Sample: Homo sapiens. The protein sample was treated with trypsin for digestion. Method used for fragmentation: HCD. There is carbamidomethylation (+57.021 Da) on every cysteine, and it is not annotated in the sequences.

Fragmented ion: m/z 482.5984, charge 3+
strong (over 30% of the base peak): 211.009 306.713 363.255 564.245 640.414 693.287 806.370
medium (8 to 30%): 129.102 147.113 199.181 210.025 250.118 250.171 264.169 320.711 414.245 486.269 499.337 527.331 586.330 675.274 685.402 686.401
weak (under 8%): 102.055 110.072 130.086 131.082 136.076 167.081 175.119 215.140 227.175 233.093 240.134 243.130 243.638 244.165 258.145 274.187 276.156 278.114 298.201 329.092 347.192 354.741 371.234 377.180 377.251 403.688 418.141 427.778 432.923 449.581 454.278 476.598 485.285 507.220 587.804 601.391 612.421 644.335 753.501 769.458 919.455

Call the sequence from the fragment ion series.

From precursor m/z 482.5984 and charge 3+, the neutral mass comes to 1444.773 Da.

y ions: C-terminus first, starting mass water plus a proton (19.018):
y1 147.113: +128.095 = K
y2 276.156: +129.043 = E
y3 347.192: +71.036 = A
y4 507.220: +160.028 = C(+57.02)
y5 564.245: +57.025 = G
y6 693.287: +129.042 = E
y7 806.370: +113.083 = L/I
y8 919.455: +113.085 = L/I
From the last y ion up to MH+: 526.33 = an open gap

b ions: N-terminus first, starting mass one proton (1.007):
b? 414.245: +413.238 = an open gap
b? 527.331: +113.086 = L/I
b? 640.414: +113.083 = L/I
b? 753.501: +113.087 = L/I

These steps get as far as <413.238>LLLEGCAEK, leaving the gaps open. I and L are not distinguished.

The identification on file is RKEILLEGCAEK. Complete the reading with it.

RKE weighs 413.239, for the gap of 413.238.
Peptide mass: 1444.771 Da (calculated).

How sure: firm, 99%
Peaks accounted for:
* 693.287 = y6
* 564.245 = y5
* 806.370 = y7
* 640.414 = b5
* 527.331 = b4
* 129.102 = y1-18
* 320.711 = b5^2
* 675.274 = y6-18
* 414.245 = b3
* 499.337 = a4
* 147.113 = y1
* 264.169 = b4^2
* 612.421 = a5
* 347.192 = y3
* 258.145 = y2-18
* 102.055 = imm E
* 130.086 = y1-17
* 276.156 = y2
* 753.501 = b6
* 403.688 = y7^2
* 919.455 = y8
* 507.220 = y4
* 476.598 = p-18^3
* 377.251 = b6^2
* 418.141 = int EGCA